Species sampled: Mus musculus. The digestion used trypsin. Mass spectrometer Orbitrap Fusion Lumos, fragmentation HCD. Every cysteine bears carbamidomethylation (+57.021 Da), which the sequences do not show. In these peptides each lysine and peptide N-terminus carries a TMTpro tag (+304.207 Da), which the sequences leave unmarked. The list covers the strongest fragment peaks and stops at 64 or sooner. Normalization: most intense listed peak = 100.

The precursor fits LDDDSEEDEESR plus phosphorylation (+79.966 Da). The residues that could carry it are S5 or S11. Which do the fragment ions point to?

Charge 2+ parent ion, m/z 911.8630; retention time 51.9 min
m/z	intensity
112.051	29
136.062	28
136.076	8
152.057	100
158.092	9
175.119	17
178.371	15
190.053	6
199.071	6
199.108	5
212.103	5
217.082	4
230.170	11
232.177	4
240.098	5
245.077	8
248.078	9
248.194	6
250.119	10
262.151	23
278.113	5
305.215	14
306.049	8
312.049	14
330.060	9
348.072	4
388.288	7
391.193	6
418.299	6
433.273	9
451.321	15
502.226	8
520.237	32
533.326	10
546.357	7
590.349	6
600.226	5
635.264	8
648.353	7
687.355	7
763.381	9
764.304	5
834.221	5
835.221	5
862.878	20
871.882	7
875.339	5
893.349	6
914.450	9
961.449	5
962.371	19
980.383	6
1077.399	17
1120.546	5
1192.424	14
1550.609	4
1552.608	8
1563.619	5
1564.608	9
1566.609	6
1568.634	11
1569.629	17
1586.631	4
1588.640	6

S5 fits y2 at 262.151, y4 at 520.237 and y5 at 635.264; the alternative, S11, fails to. Result: site S5, LDDDS[Phospho]EEDEESR.

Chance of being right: 0.99
Marked peaks: 175.119 -> y1, 262.151 -> y2, 391.193 -> y3, 520.237 -> y4, 635.264 -> y5, 764.304 -> y6, 893.349 -> y7, 418.299 -> b1, 533.326 -> b2, 648.353 -> b3, 763.381 -> b4, 158.092 -> y1-NH3, 502.226 -> y4-H2O, 875.339 -> y7-H2O, 962.371 -> y8-H3PO4, 1077.399 -> y9-H3PO4, 1192.424 -> y10-H3PO4, 961.449 -> b6-H3PO4, 862.878 -> prec-H3PO4²⁺, 305.215 -> cleaved tag